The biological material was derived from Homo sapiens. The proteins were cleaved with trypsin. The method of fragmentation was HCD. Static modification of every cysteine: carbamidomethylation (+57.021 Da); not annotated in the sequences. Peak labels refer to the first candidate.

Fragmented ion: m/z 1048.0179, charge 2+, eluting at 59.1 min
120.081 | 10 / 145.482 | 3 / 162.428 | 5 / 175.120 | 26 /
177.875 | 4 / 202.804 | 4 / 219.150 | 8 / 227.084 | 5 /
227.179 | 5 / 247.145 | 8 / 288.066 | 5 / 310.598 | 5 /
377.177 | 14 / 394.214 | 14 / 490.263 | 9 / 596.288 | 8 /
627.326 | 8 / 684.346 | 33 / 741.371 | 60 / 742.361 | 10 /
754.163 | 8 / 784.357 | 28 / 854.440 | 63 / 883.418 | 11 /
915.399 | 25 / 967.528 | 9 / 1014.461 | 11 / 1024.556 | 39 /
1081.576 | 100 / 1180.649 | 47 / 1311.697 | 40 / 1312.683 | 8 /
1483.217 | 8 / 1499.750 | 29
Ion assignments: {"175.12": "y1 +R", "377.18": "y3 +SD", "490.26": "y4 +L", "627.33": "y5 +H", "684.35": "y6 +G", "741.37": "y7 +G", "854.44": "y8 +L", "967.53": "y9 +I", "1024.56": "y10 +G", "1081.58": "y11 +G", "1180.65": "y12 +V", "1311.70": "y13 +M", "1499.75": "y15 +GM", "247.15": "b2 +FV", "394.21": "b3 +F", "596.29": "b5 +MA", "784.36": "b7 +GM", "915.40": "b8 +M", "1014.46": "b9 +V", "219.15": "a2", "120.08": "imm F"}
Candidates, best first:
1. FVFMAGMMVGGILGGHLSDR (99%)
Modified residues: none | Chemical formula: C93H147N25O24S3 | Monoisotopic mass: 2094.0213 Da | Precursor mass error: -0.0 ppm | Share of listed intensity explained: 88% | Species: Homo sapiens | Residues the ladder does not order: F1-V2, M4-A5, G6-M7, S18-D19